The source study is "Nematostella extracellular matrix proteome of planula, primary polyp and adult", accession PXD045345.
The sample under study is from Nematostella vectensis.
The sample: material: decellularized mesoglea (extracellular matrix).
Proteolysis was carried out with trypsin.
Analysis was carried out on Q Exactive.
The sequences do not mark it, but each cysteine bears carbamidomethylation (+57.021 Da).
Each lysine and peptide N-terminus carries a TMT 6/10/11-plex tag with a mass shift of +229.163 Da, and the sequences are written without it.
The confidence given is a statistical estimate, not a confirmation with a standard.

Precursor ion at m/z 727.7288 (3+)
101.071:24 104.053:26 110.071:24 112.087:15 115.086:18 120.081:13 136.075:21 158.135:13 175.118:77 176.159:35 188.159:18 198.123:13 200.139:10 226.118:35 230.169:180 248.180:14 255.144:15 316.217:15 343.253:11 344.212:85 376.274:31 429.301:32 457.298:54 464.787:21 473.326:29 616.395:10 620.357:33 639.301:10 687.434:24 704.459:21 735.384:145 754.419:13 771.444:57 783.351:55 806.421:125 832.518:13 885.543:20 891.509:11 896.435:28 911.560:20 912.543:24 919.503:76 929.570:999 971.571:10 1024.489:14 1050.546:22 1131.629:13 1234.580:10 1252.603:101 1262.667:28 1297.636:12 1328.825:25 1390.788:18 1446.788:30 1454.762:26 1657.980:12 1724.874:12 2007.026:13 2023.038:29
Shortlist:
  NLYDAIMSDPQATKR 0.99
PTMs: only the fixed ones; Calculated monoisotopic mass: 2180.1665 Da; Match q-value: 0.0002; Protein: Acyl-coenzyme A oxidase (NEMVEDRAFT_v1g237514, A7STV6); Neutral mass: 2180.165 Da
What each peak is: 929.570 is y6; 230.169 is cleaved tag; 735.384 is b4; 806.421 is b5; 1252.603 is b9; 344.212 is b1; 175.118 is y1; 919.503 is b6; 457.298 is b2; 226.118 is int. PQ; 620.357 is b3; 429.301 is a2; 1446.788 is y11; 1262.667 is y9; 104.053 is imm. M; 687.434 is y4-NH3; 101.071 is imm. Q; 912.543 is y6-NH3; 1050.546 is b7; 136.075 is imm. Y; 704.459 is y4; 911.560 is y6-H2O; 316.217 is a1; 112.087 is imm. R-NH3; 832.518 is y5; 1131.629 is y8; 198.123 is int. PQ-CO; 1724.874 is y13; 891.509 is a6; 616.395 is y3-NH3